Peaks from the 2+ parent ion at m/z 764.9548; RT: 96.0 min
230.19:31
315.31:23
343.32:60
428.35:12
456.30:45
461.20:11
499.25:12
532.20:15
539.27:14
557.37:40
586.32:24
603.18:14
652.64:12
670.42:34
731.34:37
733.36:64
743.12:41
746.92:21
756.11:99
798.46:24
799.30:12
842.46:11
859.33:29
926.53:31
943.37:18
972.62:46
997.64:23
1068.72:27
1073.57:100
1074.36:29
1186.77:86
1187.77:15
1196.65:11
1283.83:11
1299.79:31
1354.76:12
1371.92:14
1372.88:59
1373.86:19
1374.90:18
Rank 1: [TMT6plex]-LITLQQAAQASR (0.99)
Modifications: a TMT 6/10/11-plex tag on the N-terminus; Formula: C63[13C]4H118N19[15N]O20; Calculated mass: 1527.8936 Da; From protein: Prefoldin beta subunit (PAPYR_2486, A0ABQ8UU05); Taxon: Paratrimastix pyriformis; Precursor neutral mass: 1527.895 Da; Residues whose order the peaks leave open: A10-S11
Fragment assignments: 461.20 (y4), 532.20 (y5), 603.18 (y6), 731.34 (y7), 859.33 (y8), 972.62 (y9), 1073.57 (y10), 1186.77 (y11), 343.32 (b1), 456.30 (b2), 557.37 (b3), 670.42 (b4), 798.46 (b5), 926.53 (b6), 997.64 (b7), 1068.72 (b8), 1196.65 (b9), 1354.76 (b11), 586.32 (y6-NH3), 842.46 (y8-NH3), 539.27 (b3-H2O), 315.31 (a1), 428.35 (a2), 756.11 (precursor-H2O++), 799.30 (b5 M+1), 1187.77 (y11 M+1)

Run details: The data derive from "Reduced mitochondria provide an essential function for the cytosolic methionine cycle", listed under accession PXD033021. Sample organism: Paratrimastix pyriformis. Experimental condition: material: cells; tmt channels: differential centrifugation subcellular fractions (LOPIT). Protease for the digest: trypsin. Instrument and fragmentation method: Orbitrap Fusion, CID. Expect fragment mass errors of up to 0.5 m/z.